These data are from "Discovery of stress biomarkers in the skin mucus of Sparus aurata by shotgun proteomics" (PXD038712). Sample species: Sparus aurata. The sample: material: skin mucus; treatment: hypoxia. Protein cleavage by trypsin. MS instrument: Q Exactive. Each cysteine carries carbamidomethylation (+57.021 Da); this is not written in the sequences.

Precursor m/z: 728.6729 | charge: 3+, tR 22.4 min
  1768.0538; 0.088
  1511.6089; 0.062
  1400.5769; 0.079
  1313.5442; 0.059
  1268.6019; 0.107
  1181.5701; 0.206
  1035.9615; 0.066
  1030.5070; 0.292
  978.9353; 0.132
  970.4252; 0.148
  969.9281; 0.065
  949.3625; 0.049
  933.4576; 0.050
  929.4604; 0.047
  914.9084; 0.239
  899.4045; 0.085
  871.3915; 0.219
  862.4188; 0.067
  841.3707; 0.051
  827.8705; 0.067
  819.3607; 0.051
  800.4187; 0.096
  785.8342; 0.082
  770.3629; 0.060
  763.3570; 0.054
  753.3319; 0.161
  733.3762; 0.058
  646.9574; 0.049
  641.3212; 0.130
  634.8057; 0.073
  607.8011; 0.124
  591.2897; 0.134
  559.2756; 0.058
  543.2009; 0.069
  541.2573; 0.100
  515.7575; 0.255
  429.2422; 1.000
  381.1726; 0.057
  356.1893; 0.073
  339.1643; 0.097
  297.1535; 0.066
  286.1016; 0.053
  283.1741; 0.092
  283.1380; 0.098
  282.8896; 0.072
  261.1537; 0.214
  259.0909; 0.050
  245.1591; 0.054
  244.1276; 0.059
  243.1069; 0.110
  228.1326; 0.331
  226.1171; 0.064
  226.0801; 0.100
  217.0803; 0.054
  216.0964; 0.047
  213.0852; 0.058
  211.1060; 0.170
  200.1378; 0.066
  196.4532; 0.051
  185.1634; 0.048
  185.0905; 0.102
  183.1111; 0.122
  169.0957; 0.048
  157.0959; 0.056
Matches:
  LNQSSEEQSPGKEEPDPANK: very high
Modified residues: none | Chemical formula: C89H142N26O38 | Precursor error: -0.4 ppm | Matched intensity: 68% | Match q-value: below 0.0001 | Source protein: Tight junction protein 2a (zona occludens 2) (TJP2, A0A671XIC6) | Location: 1172-1191 | Precursor neutral mass: 2182.997 Da
Fragment annotation: 157.0959 [internal-SP-CO], 169.0957 [internal-PA], 185.0905 [internal-SP], 200.1378 [a2], 211.1060 [b2-NH3], 213.0852 [internal-PD], 216.0964 [internal-QS], 217.0803 [internal-SE], 228.1326 [b2], 243.1069 [internal-NQ], 244.1276 [y2-NH3], 259.0909 [internal-EE], 261.1537 [y2], 283.1380 [internal-PAN], 283.1741 [internal-PGK], 339.1643 [b3-NH3], 356.1893 [b3], 381.1726 [internal-PDPA], 429.2422 [y4], 541.2573 [internal-PGKEE], 591.2897 [y11²⁺], 634.8057 [y12²⁺], 641.3212 [y6], 753.3319 [y7-NH3], 763.3570 [y14²⁺], 770.3629 [y7], 819.3607 [y15-NH3²⁺], 827.8705 [y15²⁺], 871.3915 [y16²⁺], 899.4045 [y8], 914.9084 [y17²⁺], 969.9281 [y18-H2O²⁺], 970.4252 [y18-NH3²⁺], 978.9353 [y18²⁺], 1035.9615 [y19²⁺], 1181.5701 [y11], 1268.6019 [y12]